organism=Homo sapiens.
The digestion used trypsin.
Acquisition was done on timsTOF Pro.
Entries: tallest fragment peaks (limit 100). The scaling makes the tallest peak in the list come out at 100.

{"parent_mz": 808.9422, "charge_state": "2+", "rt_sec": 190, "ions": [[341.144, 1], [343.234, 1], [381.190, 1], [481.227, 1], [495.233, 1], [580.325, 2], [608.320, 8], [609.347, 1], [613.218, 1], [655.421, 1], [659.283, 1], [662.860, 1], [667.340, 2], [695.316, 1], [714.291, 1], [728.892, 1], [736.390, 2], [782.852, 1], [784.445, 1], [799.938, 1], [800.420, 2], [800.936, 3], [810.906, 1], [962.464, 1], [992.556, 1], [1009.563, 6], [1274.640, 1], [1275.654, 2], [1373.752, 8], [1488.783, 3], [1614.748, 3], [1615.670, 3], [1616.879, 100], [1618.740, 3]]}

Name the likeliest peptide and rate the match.
KDHNIPQESPKPVK
Certainty: confident
Alternative assignments: none found

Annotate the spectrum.
343.234 → y3
381.190 → b3
495.233 → b4
580.325 → a5
608.320 → b5
655.421 → y6
667.340 → PQESPK internal
736.390 → y13-NH3++
784.445 → y7
799.938 → precursor-H2O++
800.420 → precursor-NH3++
962.464 → b8
992.556 → y9-NH3
1009.563 → y9
1274.640 → b11
1275.654 → b11 M+1
1373.752 → y12
1488.783 → y13
1616.879 → precursor